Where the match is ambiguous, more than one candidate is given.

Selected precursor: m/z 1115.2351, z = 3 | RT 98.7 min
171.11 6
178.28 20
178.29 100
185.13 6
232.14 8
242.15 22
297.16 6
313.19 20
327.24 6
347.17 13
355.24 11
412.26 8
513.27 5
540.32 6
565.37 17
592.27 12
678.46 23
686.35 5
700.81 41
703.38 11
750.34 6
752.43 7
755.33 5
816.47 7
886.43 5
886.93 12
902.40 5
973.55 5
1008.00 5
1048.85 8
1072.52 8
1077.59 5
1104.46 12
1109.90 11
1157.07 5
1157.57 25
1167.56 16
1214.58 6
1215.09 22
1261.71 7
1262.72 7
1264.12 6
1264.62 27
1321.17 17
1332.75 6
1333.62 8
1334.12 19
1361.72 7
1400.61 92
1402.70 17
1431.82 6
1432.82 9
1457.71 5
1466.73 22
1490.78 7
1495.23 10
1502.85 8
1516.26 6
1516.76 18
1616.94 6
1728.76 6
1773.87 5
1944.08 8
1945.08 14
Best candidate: GIALPILPWWNAVAINDVPAQSDFYSSAN(deam)GR
ID confidence: 98%
Explained intensity: 45%; Cleavages seen: 18 of 30; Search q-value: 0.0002; Precursor neutral mass: 3342.683 Da; Residues whose order the peaks leave open: G1-I2, P5-I6, P8-N11, N16-D17, P19-Q21, S22-D23, S26-A28, G30-R31
Peak identities:
b2	171.11
y2	232.14
b3	242.15
internal-PAQ	297.16
a4	327.24
y3	347.17
b4	355.24
b6	565.37
y6	592.27
b7	678.46
y13++	700.81
y14++	750.34
y7	755.33
y8	902.40
y10	1104.46
b11	1261.71
b11 13C	1262.72
b12	1332.75
y24++	1333.62
y24++ 13C	1334.12
y13	1400.61
b13	1431.82
b13 13C	1432.82
y27++	1495.23
b14	1502.85
y16	1728.76
b18	1944.08
b18 13C	1945.08

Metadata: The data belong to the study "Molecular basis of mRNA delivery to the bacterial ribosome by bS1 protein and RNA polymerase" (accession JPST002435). This sample is of Escherichia coli origin. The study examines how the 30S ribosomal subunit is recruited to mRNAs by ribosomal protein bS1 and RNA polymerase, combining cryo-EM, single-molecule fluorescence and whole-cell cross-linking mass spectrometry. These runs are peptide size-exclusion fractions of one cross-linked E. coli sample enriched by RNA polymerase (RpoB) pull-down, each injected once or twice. Sample conditions: fraction: peptide SEC fraction 6. enzyme=trypsin. Spectra from Orbitrap Fusion Lumos, fragmentation method HCD.